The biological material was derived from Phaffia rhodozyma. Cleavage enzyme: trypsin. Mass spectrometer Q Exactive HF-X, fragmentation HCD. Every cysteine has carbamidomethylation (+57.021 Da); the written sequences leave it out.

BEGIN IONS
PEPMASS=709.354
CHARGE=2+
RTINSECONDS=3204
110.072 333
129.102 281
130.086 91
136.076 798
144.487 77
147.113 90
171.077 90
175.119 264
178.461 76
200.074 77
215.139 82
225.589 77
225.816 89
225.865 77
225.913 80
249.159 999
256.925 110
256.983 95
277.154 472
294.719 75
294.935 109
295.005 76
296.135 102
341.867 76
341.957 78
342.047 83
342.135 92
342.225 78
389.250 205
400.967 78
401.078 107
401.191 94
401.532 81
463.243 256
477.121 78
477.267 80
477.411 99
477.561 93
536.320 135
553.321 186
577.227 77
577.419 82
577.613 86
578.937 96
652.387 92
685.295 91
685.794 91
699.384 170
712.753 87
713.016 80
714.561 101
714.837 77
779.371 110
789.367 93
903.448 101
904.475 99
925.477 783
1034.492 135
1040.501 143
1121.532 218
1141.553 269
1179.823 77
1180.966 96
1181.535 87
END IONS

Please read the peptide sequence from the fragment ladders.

Taking the precursor at m/z 709.354 with its charge of 2+, we get a neutral mass of 1416.693 Da.

Series: y; read from: C-terminus; start: water plus a proton (19.018):
y1 147.113: +128.095 = K
y ion 389.250: +242.137 = a gap (could be E + L/I, or K + N, in either order)
y ion 536.320: +147.070 = F
y ion 699.384: +163.064 = Y
y ion 925.477: +226.093 = a gap (could be E + P, in either order)
y ion 1040.501: +115.024 = D
y ion 1141.553: +101.052 = T
MH+ - last y ion: 276.15 = a gap (could be L/I + Y, in either order)

So far the sequence reads [276.15 Da]TD[226.093 Da]YF[242.137 Da]K, with masses in place of the unread parts.

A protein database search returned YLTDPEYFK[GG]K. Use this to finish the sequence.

YL weighs 276.147, for the gap of 276.15.
PE weighs 226.095, for the gap of 226.093.
K[GG] weighs 242.138, for the gap of 242.137.
The peptide's calculated mass is 1416.693 Da.

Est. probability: 99%
Peak annotations: y1 147.113, y2 389.250, y3 536.320, y4 699.384, y6 925.477, y6^2+ 463.243, y7 1040.501, y8 1141.553, b2 277.154, y1-H2O 129.102, y1-NH3 130.086, a2 249.159, internal LT 215.139, internal PEYFK[GG] 779.371, immonium Y 136.076